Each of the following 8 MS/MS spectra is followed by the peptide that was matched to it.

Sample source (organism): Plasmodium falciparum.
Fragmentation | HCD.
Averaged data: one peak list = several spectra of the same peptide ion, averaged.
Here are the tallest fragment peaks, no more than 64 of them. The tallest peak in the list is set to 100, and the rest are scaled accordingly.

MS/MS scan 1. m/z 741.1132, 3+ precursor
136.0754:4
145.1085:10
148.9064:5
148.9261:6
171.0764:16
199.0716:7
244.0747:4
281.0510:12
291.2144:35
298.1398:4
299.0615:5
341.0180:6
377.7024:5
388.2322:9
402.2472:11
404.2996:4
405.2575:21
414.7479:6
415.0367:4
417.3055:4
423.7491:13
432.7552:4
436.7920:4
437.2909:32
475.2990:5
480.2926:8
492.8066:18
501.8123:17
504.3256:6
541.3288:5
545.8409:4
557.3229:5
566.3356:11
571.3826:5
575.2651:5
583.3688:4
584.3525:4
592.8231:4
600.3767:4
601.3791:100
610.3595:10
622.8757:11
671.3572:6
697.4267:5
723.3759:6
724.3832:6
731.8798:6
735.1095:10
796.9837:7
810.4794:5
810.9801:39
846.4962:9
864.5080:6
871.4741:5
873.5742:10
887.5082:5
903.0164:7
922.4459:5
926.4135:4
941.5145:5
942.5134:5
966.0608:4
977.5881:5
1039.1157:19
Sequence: [+144.1021]-K[+144.1021]ATTSSILEEK[+144.1021]PVNK[+144.1021]
Chance of being right: 99%
Lower-ranked matches: n/a
Intensity explained: 68%
Annotation:
| m/z | ion |
|---|---|
| 291.2144 | y1 |
| 405.2575 | y2 |
| 504.3256 | y3 |
| 601.3791 | y4 |
| 873.5742 | y5 |
| 437.2909 | y5++ |
| 501.8123 | y6++ |
| 566.3356 | y7++ |
| 622.8757 | y8++ |
| 903.0164 | y14++ |
| 417.3055 | b1 |
| 864.5080 | b6 |
| 432.7552 | b6++ |
| 977.5881 | b7 |
| 545.8409 | b8++ |
| 610.3595 | b9++ |
| 810.9801 | b11++ |
| 966.0608 | b14++ |
| 388.2322 | y2-NH3 |
| 583.3688 | y4-H2O |
| 584.3525 | y4-NH3 |
| 492.8066 | y6-H2O++ |
| 557.3229 | y7-H2O++ |
| 571.3826 | b3-H2O |
| 846.4962 | b6-H2O |
| 423.7491 | b6-H2O++ |
| 480.2926 | b7-H2O++ |
| 735.1095 | prec-H2O+++ |
| 402.2472 | int. EK[+144.1021] |
| 145.1085 | tag ion |

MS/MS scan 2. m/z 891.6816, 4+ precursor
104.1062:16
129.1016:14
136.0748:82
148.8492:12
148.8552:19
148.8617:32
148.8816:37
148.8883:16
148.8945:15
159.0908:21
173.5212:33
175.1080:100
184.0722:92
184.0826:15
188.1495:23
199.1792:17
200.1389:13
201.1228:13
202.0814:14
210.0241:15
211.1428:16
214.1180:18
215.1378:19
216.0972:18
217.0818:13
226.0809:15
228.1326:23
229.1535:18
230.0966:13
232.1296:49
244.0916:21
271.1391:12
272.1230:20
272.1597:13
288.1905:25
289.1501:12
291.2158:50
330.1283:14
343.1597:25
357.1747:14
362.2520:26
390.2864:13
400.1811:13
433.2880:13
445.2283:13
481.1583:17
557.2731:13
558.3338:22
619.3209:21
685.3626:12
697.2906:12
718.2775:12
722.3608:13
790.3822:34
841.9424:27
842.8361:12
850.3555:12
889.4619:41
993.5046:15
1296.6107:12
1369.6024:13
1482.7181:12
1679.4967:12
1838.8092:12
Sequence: [+144.1021]-M[+15.9949]DLVGNVYDSDVIIVDDMIDTSGTLC[+57.0215]EAAK[+144.1021]
Chance of being right: 90%
Lower-ranked matches: n/a
Intensity explained: 28%
Annotation:
| m/z | ion |
|---|---|
| 291.2158 | y1 |
| 362.2520 | y2 |
| 433.2880 | y3 |
| 722.3608 | y5 |
| 993.5046 | y8 |
| 1296.6107 | y11 |
| 619.3209 | b4 |
| 790.3822 | b6 |
| 889.4619 | b7 |
| 1369.6024 | b11 |
| 271.1391 | int. VGN |
| 272.1230 | int. EAA |
| 272.1597 | int. GTL |
| 330.1283 | int. VDD |
| 481.1583 | int. YDSD |
| 136.0748 | imm. Y |

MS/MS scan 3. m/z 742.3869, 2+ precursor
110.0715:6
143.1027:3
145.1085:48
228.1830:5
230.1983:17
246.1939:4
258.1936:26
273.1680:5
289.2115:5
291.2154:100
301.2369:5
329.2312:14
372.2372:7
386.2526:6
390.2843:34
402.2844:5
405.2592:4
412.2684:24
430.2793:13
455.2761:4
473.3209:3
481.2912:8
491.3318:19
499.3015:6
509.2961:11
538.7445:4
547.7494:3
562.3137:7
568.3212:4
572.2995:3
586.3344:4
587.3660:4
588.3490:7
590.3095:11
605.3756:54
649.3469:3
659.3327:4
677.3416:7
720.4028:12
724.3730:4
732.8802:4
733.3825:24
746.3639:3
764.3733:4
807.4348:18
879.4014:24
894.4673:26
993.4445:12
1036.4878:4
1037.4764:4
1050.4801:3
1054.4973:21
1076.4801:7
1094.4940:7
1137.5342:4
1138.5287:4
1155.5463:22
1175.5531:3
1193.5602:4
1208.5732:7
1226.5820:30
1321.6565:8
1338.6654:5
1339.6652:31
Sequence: [+144.1021]-LATC[+57.0215]SSDNTVK[+144.1021]
Chance of being right: 99%
Lower-ranked matches: n/a
Intensity explained: 82%
Annotation:
| m/z | ion |
|---|---|
| 291.2154 | y1 |
| 390.2843 | y2 |
| 491.3318 | y3 |
| 605.3756 | y4 |
| 720.4028 | y5 |
| 807.4348 | y6 |
| 894.4673 | y7 |
| 1054.4973 | y8 |
| 1155.5463 | y9 |
| 1226.5820 | y10 |
| 258.1936 | b1 |
| 329.2312 | b2 |
| 430.2793 | b3 |
| 590.3095 | b4 |
| 677.3416 | b5 |
| 764.3733 | b6 |
| 879.4014 | b7 |
| 993.4445 | b8 |
| 1094.4940 | b9 |
| 1193.5602 | b10 |
| 473.3209 | y3-H2O |
| 587.3660 | y4-H2O |
| 588.3490 | y4-NH3 |
| 1036.4878 | y8-H2O |
| 1037.4764 | y8-NH3 |
| 1137.5342 | y9-H2O |
| 1138.5287 | y9-NH3 |
| 1208.5732 | y10-H2O |
| 412.2684 | b3-H2O |
| 572.2995 | b4-H2O |
| 659.3327 | b5-H2O |
| 746.3639 | b6-H2O |
| 1076.4801 | b9-H2O |
| 1175.5531 | b10-H2O |
| 230.1983 | a1 |
| 301.2369 | a2 |
| 402.2844 | a3 |
| 562.3137 | a4 |
| 649.3469 | a5 |
| 733.3825 | prec-H2O++ |
| 145.1085 | tag ion |

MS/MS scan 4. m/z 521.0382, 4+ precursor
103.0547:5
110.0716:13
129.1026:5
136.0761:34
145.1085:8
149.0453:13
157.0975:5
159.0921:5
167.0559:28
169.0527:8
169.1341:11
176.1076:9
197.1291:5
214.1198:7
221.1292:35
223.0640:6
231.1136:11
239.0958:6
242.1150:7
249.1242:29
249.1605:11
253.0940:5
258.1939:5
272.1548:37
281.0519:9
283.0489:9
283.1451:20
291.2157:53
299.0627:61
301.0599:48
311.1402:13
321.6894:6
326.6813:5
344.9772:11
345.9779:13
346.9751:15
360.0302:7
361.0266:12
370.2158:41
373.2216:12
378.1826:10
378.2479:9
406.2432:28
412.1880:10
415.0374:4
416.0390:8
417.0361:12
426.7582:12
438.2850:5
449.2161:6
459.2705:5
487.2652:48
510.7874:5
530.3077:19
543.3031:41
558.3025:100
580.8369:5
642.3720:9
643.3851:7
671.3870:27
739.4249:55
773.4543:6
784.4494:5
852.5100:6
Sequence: [+144.1021]-IDNALFTFYLPVHDK[+144.1021]
Chance of being right: 99%
Lower-ranked matches: n/a
Intensity explained: 66%
Source protein: Plasmepsin IV (PMIV, Q8IM16)
Organism: Plasmodium falciparum
Annotation:
| m/z | ion |
|---|---|
| 291.2157 | y1 |
| 406.2432 | y2 |
| 543.3031 | y3 |
| 272.1548 | y3++ |
| 642.3720 | y4 |
| 321.6894 | y4++ |
| 739.4249 | y5 |
| 370.2158 | y5++ |
| 852.5100 | y6 |
| 426.7582 | y6++ |
| 258.1939 | b1 |
| 373.2216 | b2 |
| 487.2652 | b3 |
| 558.3025 | b4 |
| 671.3870 | b5 |
| 459.2705 | a3 |
| 530.3077 | a4 |
| 643.3851 | a5 |
| 169.1341 | int. PV-CO |
| 197.1291 | int. PV |
| 221.1292 | int. FT-CO |
| 231.1136 | int. FT-H2O |
| 249.1242 | int. FT |
| 253.0940 | int. HD |
| 283.1451 | int. FY-CO |
| 311.1402 | int. FY |
| 412.1880 | int. TFY |
| 449.2161 | int. PVHD |
| 110.0716 | imm. H |
| 136.0761 | imm. Y |
| 145.1085 | tag ion |

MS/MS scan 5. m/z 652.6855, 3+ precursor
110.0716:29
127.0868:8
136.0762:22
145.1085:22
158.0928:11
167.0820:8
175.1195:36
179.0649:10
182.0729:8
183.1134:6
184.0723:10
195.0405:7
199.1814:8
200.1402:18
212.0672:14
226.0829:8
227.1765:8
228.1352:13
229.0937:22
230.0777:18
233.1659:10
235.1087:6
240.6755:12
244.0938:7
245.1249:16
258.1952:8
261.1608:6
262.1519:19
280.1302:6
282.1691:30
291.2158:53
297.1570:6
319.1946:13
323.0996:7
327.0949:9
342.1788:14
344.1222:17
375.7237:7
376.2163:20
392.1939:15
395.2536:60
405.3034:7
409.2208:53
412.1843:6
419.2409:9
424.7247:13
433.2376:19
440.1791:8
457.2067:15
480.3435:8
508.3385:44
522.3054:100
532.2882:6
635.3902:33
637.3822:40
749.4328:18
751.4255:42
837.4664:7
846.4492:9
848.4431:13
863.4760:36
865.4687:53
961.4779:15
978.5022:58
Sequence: [+144.1021]-HLLENNIDNNIIFSR
Chance of being right: 99%
Lower-ranked matches: n/a
Intensity explained: 81%
Annotation:
| m/z | ion |
|---|---|
| 175.1195 | y1 |
| 262.1519 | y2 |
| 409.2208 | y3 |
| 522.3054 | y4 |
| 635.3902 | y5 |
| 749.4328 | y6 |
| 863.4760 | y7 |
| 978.5022 | y8 |
| 282.1691 | b1 |
| 395.2536 | b2 |
| 508.3385 | b3 |
| 637.3822 | b4 |
| 319.1946 | b4++ |
| 751.4255 | b5 |
| 376.2163 | b5++ |
| 865.4687 | b6 |
| 433.2376 | b6++ |
| 158.0928 | y1-NH3 |
| 245.1249 | y2-NH3 |
| 392.1939 | y3-NH3 |
| 846.4492 | y7-NH3 |
| 961.4779 | y8-NH3 |
| 848.4431 | b6-NH3 |
| 424.7247 | b6-NH3++ |
| 480.3435 | a3 |
| 837.4664 | a6 |
| 199.1814 | int. LL-CO |
| 200.1402 | int. NI-CO |
| 226.0829 | int. EN-H2O |
| 227.1765 | int. LL |
| 228.1352 | int. NI |
| 229.0937 | int. NN |
| 230.0777 | int. DN |
| 233.1659 | int. IF-CO |
| 235.1087 | int. FS |
| 244.0938 | int. EN |
| 261.1608 | int. IF |
| 342.1788 | int. NNI |
| 344.1222 | int. DNN |
| 457.2067 | int. NNID |
| 110.0716 | imm. H |
| 145.1085 | tag ion |

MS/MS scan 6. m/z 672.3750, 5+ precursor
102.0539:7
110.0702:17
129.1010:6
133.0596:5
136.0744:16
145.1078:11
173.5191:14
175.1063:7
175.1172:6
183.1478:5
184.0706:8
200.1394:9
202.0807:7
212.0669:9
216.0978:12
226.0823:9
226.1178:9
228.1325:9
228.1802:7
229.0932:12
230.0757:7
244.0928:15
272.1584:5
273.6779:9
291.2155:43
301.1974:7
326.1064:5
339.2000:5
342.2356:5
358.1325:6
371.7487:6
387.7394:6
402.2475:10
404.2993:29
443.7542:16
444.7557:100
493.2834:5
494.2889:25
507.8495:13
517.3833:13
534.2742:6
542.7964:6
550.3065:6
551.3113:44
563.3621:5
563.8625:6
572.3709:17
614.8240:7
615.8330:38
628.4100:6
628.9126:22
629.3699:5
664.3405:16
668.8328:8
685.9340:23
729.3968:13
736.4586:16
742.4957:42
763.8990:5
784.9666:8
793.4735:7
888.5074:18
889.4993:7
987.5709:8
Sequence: [+144.1021]-K[+144.1021]EINDVNENLSNNNTNIEK[+144.1021]PQILK[+144.1021]
Chance of being right: 99%
Lower-ranked matches: n/a
Intensity explained: 80%
Annotation:
| m/z | ion |
|---|---|
| 291.2155 | y1 |
| 404.2993 | y2 |
| 517.3833 | y3 |
| 742.4957 | y5 |
| 371.7487 | y5++ |
| 507.8495 | y6++ |
| 572.3709 | y7++ |
| 628.9126 | y8++ |
| 685.9340 | y9++ |
| 736.4586 | y10++ |
| 793.4735 | y11++ |
| 273.6779 | b2++ |
| 888.5074 | b5 |
| 444.7557 | b5++ |
| 987.5709 | b6 |
| 494.2889 | b6++ |
| 551.3113 | b7++ |
| 615.8330 | b8++ |
| 729.3968 | b10++ |
| 628.4100 | y4-NH3 |
| 563.3621 | y7-H2O++ |
| 563.8625 | y7-NH3++ |
| 784.9666 | y11-NH3++ |
| 542.7964 | b7-NH3++ |
| 664.3405 | b9-NH3++ |
| 184.0706 | int. SN-H2O |
| 200.1394 | int. IN-CO |
| 202.0807 | int. SN |
| 216.0978 | int. NT |
| 226.0823 | int. NE-H2O |
| 226.1178 | int. PQ |
| 228.1325 | int. IN |
| 229.0932 | int. NN |
| 230.0757 | int. ND |
| 244.0928 | int. NE |
| 339.2000 | int. PQI |
| 358.1325 | int. NEN |
| 402.2475 | int. EK[+144.1021] |
| 629.3699 | int. NIEK[+144.1021] |
| 102.0539 | imm. E |
| 145.1078 | tag ion |
| 889.4993 | b5 13C |

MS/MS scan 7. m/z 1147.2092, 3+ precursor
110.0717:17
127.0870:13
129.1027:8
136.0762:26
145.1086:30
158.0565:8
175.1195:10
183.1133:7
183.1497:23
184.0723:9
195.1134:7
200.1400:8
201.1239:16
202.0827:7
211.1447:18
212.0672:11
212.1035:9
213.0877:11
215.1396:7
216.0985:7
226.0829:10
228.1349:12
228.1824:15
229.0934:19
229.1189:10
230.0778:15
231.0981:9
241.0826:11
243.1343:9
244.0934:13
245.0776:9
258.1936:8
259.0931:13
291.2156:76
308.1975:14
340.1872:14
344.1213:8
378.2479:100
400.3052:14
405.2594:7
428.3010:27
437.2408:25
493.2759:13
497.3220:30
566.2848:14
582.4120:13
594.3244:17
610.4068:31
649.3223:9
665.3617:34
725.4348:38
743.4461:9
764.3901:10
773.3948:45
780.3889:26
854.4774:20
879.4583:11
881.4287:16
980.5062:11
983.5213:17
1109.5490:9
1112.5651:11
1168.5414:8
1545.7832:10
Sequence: [+144.1021]-LGLS[+79.9663]IDEEENNDIDLPPLEETVDATDSK[+144.1021]
Chance of being right: 99%
Lower-ranked matches: n/a
Intensity explained: 81%
Annotation:
| m/z | ion |
|---|---|
| 291.2156 | y1 |
| 378.2479 | y2 |
| 493.2759 | y3 |
| 594.3244 | y4 |
| 665.3617 | y5 |
| 780.3889 | y6 |
| 879.4583 | y7 |
| 980.5062 | y8 |
| 1109.5490 | y9 |
| 1545.7832 | y13 |
| 773.3948 | y13++ |
| 258.1936 | b1 |
| 428.3010 | b3 |
| 764.3901 | y13-H2O++ |
| 497.3220 | b4-H3PO4 |
| 610.4068 | b5-H3PO4 |
| 725.4348 | b6-H3PO4 |
| 854.4774 | b7-H3PO4 |
| 983.5213 | b8-H3PO4 |
| 1112.5651 | b9-H3PO4 |
| 400.3052 | a3 |
| 183.1133 | int. TV-H2O |
| 183.1497 | int. LP-CO |
| 195.1134 | int. PP |
| 201.1239 | int. TV |
| 202.0827 | int. ND-CO |
| 211.1447 | int. LP |
| 213.0877 | int. ET-H2O |
| 215.1396 | int. LE-CO |
| 216.0985 | int. EN-CO |
| 226.0829 | int. EN-H2O |
| 229.0934 | int. NN |
| 229.1189 | int. ID |
| 230.0778 | int. ND |
| 231.0981 | int. ET |
| 241.0826 | int. EE-H2O |
| 243.1343 | int. LE |
| 244.0934 | int. EN |
| 245.0776 | int. DE |
| 259.0931 | int. EE |
| 308.1975 | int. LPP |
| 340.1872 | int. PLE |
| 344.1213 | int. NND |
| 437.2408 | int. PPLE |
| 566.2848 | int. PPLEE |
| 145.1086 | tag ion |

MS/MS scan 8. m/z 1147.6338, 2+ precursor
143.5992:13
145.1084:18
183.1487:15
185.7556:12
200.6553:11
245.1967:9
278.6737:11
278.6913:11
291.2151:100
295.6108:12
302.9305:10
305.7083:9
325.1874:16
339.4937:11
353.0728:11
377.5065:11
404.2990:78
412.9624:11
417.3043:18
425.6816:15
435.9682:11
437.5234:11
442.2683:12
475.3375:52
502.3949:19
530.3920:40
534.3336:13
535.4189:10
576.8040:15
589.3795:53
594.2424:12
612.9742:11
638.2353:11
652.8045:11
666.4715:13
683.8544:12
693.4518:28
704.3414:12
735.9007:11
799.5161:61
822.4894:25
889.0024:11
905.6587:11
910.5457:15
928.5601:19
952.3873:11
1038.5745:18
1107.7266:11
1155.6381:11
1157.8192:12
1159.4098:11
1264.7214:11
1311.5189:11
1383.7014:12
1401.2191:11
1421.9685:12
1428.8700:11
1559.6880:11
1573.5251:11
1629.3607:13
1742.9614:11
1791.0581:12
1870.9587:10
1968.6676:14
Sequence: [+144.1021]-K[+144.1021]IYETDNVDEPLNAIK[+144.1021]
Chance of being right: 99%
Lower-ranked matches: n/a
Intensity explained: 51%
Source protein: Hexose transporter 1 (HT1, Q7KWJ5)
Organism: Plasmodium falciparum
Annotation:
| m/z | ion |
|---|---|
| 291.2151 | y1 |
| 404.2990 | y2 |
| 475.3375 | y3 |
| 589.3795 | y4 |
| 799.5161 | y6 |
| 928.5601 | y7 |
| 417.3043 | b1 |
| 530.3920 | b2 |
| 693.4518 | b3 |
| 822.4894 | b4 |
| 1038.5745 | b6 |
| 683.8544 | b9++ |
| 910.5457 | y7-H2O |
| 502.3949 | a2 |
| 325.1874 | int. PLN |
| 145.1084 | tag ion |